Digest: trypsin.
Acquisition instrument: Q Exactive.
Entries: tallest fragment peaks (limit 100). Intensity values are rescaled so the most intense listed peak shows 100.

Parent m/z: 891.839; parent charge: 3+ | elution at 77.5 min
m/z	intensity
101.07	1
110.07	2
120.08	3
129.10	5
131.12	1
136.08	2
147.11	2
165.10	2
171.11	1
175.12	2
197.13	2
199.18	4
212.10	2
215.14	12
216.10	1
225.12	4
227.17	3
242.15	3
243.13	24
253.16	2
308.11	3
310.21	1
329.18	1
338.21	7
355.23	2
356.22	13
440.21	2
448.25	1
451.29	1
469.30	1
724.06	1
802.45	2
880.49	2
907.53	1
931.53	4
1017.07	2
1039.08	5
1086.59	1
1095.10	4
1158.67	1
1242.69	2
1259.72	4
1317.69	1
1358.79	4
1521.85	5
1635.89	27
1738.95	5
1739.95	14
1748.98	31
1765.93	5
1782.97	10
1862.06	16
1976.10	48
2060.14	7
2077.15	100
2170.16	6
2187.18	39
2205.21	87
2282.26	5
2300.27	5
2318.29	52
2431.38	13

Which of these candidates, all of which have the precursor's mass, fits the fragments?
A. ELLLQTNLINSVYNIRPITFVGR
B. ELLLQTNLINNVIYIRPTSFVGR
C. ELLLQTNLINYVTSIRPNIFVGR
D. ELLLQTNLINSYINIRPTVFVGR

Answer: C
Matched b and y ions by option: 15 for A, 15 for B, 19 for C and 16 for D.

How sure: near certain
Peaks accounted for:
2077.15	y18
2205.21	y19
2318.29	y20
1976.10	y17
2187.18	y19-H2O
1748.98	y15
1635.89	y14
243.13	b2
1862.06	y16
356.22	b3
2431.38	y21
215.14	a2
338.21	b3-H2O
2060.14	y18-NH3
1521.85	y13
2300.27	y20-H2O
1039.08	y18²⁺
225.12	b2-H2O
1358.79	y12
931.53	y16²⁺
199.18	int(LL-CO)
1259.72	y11
120.08	immonium F
242.15	int(LQ)
227.17	int(LL)
175.12	y1
802.45	y7
136.08	immonium Y
212.10	int(PN)
1242.69	y11-NH3
355.23	int(LLQ)
101.07	immonium Q
451.29	b4-H2O
907.53	b8-H2O
216.10	int(TN)
329.18	int(TNL)
469.30	b4
1158.67	y10